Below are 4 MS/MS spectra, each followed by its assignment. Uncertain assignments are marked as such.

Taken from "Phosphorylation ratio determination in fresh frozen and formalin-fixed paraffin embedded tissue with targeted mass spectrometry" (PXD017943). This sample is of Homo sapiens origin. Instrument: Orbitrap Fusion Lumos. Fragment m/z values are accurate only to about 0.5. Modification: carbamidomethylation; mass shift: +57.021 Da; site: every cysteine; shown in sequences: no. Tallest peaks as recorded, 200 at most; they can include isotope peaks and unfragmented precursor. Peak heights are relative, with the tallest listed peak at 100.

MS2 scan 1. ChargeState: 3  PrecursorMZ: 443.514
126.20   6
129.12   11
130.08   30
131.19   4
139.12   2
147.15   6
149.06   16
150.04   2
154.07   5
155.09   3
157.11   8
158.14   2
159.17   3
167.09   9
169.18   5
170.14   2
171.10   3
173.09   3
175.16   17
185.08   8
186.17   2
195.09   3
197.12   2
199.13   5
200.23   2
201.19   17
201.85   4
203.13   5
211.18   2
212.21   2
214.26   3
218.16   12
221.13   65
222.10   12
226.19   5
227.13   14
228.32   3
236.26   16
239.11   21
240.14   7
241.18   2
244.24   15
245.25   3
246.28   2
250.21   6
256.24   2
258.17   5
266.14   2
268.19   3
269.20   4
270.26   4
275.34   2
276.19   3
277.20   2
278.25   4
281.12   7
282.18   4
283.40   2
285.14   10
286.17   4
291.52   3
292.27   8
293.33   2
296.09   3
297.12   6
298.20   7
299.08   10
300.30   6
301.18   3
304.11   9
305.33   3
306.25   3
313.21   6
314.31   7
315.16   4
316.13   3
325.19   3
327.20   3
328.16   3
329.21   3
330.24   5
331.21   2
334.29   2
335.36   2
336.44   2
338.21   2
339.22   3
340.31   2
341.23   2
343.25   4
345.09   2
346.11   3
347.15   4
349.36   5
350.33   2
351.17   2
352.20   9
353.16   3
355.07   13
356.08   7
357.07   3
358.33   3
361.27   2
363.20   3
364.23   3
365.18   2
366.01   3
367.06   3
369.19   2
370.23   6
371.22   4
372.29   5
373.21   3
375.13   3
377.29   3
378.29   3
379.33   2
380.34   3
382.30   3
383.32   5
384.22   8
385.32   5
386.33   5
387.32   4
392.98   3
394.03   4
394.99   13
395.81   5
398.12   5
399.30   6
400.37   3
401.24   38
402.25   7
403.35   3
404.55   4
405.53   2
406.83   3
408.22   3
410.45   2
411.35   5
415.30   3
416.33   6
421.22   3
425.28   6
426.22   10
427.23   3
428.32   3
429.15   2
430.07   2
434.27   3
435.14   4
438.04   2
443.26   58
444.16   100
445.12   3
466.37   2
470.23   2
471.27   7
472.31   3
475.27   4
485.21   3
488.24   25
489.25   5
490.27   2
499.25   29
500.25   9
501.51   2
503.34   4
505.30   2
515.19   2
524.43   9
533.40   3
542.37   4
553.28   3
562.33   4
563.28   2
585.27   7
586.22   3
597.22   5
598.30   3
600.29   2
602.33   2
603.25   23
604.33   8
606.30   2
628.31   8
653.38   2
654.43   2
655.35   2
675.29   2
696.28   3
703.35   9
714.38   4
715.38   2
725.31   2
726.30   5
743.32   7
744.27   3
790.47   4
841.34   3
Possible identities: {"SRS(ph)WEDSPER": "55%", "S(ph)RSWEDSPER": "45%"}
Taxon: Homo sapiens
Fragment matches (top candidate):
mz,ion
157.11,y_1-18 or b_3-98^2
175.16,y_1
201.19,y_3^2
227.13,b_2-17
244.24,b_2
250.21,b_4-98^2
299.08,b_4^2
304.11,y_2
313.21,b_3-98
384.22,y_3-17
401.24,y_3
402.25,y_3+i
471.27,y_4-17
472.31,y_4-17+i
488.24,y_4
489.25,y_4+i
499.25,b_4-98
500.25,b_4-98+i
597.22,b_4
603.25,y_5
604.33,y_5+i
628.31,b_5-98
726.30,b_5
743.32,b_6-98
744.27,b_6-98+i
841.34,b_6

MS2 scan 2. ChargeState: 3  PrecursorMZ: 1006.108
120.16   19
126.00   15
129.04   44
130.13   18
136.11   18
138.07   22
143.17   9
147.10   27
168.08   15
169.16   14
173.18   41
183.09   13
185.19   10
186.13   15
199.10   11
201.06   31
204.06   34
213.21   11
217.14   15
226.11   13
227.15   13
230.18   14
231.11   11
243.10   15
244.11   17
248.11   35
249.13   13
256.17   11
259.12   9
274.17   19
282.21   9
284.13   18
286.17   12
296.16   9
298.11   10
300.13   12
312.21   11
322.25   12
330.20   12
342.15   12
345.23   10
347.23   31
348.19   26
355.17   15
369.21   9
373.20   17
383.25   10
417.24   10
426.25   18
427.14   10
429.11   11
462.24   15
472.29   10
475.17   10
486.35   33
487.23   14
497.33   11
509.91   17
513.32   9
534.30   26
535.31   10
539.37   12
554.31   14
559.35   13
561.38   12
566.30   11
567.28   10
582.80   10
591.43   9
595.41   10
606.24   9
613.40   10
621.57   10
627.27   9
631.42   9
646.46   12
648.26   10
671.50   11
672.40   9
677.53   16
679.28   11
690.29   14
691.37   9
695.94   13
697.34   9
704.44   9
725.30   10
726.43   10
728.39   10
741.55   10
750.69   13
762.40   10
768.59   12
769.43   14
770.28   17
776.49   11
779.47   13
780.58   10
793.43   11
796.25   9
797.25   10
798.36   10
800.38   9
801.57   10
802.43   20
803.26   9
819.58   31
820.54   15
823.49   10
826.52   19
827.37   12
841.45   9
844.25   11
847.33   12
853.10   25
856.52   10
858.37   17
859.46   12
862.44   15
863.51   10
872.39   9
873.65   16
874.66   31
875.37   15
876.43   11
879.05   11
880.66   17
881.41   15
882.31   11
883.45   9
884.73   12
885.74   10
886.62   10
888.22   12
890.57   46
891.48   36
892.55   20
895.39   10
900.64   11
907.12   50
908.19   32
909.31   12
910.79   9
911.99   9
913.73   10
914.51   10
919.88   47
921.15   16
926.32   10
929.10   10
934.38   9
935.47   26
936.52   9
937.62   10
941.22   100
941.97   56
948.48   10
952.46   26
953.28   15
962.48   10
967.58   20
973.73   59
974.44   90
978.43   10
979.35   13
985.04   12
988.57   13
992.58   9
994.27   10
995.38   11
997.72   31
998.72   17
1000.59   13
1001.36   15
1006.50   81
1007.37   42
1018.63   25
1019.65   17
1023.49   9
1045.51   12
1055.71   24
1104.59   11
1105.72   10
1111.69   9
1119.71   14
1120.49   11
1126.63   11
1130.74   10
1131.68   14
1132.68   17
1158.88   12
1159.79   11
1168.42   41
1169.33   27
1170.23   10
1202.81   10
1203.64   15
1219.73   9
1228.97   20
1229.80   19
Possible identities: {"SLM(ox)S(ph)S(ph)PEDLTKDFEELKAEEVDVTK": "85%"}
Modifications: oxidation on M3, phosphorylation on S4 and phosphorylation on S5
Elemental formula: C122H200N28O54P2S
Bond coverage: 15 of 24
Taxon: Homo sapiens
Fragment matches:
mz,ion
120.16,immonium F
129.04,y_1-18
147.10,y_1
173.18,a_2
201.06,b_2
248.11,y_2
347.23,y_3
462.24,y_4
561.38,y_5
690.29,y_6
819.58,y_7 or b_20^3
826.52,y_14^2
879.05,b_14^2
890.57,y_8 or y_15^2
941.22,y_16^2
973.73,prec-98^3
997.72,y_17^2
1018.63,y_9
1019.65,y_9+i
1119.71,y_19^2
1131.68,y_10
1168.42,y_20^2

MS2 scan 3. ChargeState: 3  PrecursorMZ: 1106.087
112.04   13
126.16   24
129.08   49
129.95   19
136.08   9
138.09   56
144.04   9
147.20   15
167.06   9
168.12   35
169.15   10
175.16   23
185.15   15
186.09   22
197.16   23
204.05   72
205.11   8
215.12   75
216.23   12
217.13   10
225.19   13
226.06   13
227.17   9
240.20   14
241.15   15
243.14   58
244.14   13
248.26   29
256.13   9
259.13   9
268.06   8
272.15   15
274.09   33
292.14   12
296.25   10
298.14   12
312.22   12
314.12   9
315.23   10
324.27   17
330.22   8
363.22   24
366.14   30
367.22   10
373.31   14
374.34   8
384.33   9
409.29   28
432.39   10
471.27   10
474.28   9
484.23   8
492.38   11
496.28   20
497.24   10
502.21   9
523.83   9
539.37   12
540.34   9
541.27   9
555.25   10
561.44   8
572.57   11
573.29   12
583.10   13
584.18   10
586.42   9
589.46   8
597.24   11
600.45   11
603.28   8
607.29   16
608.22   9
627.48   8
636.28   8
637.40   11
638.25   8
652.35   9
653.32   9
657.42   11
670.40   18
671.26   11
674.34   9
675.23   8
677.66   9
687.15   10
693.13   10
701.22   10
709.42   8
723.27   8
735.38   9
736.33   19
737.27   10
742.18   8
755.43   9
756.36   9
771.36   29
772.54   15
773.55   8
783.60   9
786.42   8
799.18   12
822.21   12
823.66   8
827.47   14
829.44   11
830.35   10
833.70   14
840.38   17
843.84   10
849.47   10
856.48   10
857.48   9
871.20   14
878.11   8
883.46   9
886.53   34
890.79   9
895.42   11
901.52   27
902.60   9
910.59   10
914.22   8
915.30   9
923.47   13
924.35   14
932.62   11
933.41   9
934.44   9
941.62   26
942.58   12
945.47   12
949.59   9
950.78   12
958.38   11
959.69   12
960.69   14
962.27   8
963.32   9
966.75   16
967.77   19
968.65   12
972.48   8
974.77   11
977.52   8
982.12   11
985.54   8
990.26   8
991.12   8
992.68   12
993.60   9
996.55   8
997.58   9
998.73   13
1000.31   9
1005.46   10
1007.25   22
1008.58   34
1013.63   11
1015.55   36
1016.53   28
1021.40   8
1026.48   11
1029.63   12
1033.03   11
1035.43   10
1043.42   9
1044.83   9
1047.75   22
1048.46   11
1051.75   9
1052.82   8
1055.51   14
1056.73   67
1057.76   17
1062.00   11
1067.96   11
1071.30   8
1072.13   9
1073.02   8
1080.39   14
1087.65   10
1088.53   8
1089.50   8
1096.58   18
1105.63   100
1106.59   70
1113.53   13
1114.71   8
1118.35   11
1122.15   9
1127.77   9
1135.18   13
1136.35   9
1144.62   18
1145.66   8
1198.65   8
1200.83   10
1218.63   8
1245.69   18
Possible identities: {"ELVGDT(ph)GSQEGDHEPS(ph)GSETEEDTSSSPHR": "25%", "ELVGDTGS(ph)QEGDHEPS(ph)GSETEEDTSSSPHR": "20%", "ELVGDT(ph)GSQEGDHEPSGS(ph)ETEEDTSSSPHR": "20%", "ELVGDTGS(ph)QEGDHEPSGS(ph)ETEEDTSSSPHR": "15%"}
Fragment matches (top candidate):
mz,ion
175.16,y_1
215.12,a_2
225.19,b_2-18
243.14,b_2
312.22,y_2
324.27,b_3-18
409.29,y_3
496.28,y_4
670.40,y_6
771.36,y_7
772.54,y_7+i
886.53,y_8
1015.55,y_9
1016.53,y_9+i
1055.51,b_11-98
1144.62,y_10
1145.66,y_10+i

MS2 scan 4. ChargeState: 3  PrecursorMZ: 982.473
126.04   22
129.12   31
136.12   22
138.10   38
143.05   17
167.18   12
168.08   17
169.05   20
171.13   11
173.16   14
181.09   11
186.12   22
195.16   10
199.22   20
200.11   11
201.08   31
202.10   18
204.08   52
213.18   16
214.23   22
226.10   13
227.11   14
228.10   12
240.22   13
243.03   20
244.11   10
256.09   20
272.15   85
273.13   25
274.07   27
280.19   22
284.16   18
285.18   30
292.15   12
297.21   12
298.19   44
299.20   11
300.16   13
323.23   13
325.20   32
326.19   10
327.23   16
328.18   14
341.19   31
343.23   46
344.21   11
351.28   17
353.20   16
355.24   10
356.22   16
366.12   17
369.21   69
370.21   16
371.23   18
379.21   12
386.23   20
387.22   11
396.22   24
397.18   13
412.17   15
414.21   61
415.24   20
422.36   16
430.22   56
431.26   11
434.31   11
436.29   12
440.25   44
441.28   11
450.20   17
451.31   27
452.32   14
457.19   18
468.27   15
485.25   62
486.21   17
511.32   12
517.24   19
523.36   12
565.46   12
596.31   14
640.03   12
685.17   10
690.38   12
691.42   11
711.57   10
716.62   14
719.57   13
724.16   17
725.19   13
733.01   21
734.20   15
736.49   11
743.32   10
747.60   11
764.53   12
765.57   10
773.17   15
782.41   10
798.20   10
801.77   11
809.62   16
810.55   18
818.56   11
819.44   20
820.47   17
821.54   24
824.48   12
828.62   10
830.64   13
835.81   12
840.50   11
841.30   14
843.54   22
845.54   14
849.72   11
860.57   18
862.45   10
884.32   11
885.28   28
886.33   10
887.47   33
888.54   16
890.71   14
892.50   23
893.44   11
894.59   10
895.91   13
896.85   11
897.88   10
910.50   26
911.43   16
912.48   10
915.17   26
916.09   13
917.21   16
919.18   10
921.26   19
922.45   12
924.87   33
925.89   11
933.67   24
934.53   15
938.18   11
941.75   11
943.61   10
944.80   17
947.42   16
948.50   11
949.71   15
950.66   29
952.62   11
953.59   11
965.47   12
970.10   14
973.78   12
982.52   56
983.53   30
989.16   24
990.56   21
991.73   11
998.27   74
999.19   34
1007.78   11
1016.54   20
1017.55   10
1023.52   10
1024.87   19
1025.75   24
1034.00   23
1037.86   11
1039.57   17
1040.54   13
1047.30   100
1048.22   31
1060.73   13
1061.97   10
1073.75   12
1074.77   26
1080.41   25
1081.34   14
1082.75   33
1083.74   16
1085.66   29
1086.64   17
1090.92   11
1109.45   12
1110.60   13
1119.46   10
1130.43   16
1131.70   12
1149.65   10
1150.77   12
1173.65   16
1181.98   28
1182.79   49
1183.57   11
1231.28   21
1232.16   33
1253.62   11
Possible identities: {"AEAAAAPTVAPGPAQPGHVS(ph)PTPATTSPGEK": "85%", "AEAAAAPTVAPGPAQPGHVSPT(ph)PATTSPGEK": "10%"}
Modifications: phosphorylation on S20
Elemental formula: C124H198N35O46P
Bond coverage: 13 of 30
Taxon: Homo sapiens
Fragment matches (top candidate):
mz,ion
129.12,y_1-18
201.08,b_2
272.15,b_3
325.20,b_4-18
343.23,b_4
414.21,b_5
415.24,b_5+i
430.22,y_4
431.26,y_4+i
485.25,b_6
486.21,b_6+i
517.24,y_5
782.41,b_9
887.47,y_9
888.54,y_9+i
970.10,y_19^2
998.27,y_20^2 or y_21-98^2
1047.30,y_21^2
1082.75,y_22^2
1085.66,y_11
1086.64,y_11+i
1182.79,y_24^2
1231.28,y_25^2
1253.62,y_13-98